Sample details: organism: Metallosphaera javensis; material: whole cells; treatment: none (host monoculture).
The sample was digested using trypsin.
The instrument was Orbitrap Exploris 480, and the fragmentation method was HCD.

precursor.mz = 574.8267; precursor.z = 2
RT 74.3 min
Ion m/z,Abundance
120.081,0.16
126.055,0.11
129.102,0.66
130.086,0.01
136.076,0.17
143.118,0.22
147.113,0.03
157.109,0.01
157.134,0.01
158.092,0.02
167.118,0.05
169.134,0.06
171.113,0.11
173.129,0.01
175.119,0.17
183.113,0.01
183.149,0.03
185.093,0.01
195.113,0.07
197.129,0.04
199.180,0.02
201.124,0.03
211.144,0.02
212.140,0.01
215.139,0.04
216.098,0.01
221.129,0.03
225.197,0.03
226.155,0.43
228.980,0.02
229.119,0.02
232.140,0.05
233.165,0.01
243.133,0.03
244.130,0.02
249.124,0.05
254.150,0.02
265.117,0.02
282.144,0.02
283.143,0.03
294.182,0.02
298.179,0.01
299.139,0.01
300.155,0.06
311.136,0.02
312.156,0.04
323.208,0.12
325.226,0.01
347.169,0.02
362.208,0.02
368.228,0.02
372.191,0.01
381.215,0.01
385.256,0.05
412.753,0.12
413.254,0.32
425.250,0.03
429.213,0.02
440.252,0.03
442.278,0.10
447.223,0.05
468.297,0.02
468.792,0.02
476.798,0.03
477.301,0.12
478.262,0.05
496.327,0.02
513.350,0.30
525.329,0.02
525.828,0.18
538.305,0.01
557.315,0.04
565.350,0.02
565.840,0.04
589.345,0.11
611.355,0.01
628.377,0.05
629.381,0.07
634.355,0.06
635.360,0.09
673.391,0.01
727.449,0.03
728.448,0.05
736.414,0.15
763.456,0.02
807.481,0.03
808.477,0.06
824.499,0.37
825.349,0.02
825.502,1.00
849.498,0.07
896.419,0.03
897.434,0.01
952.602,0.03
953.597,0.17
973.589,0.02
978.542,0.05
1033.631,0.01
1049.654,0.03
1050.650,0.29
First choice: GIELFFPLGR [very strong]
Modifications: none
Chemical formula: C56H85N13O13
Explained intensity: 17%
Cleavages seen: 7 of 9
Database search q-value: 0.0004
Precursor neutral mass: 1147.639 Da
Order not fixed by the main ion series: G1-I2, P7-L8
Explained peaks:
120.081	F immonium
143.118	a2
157.109	y1-H2O
158.092	y1-NH3
171.113	b2
175.119	y1
232.140	y2
282.144	b3-H2O
300.155	b3
425.250	y7++
442.278	y4
589.345	y5
736.414	y6
849.498	y7
978.542	y8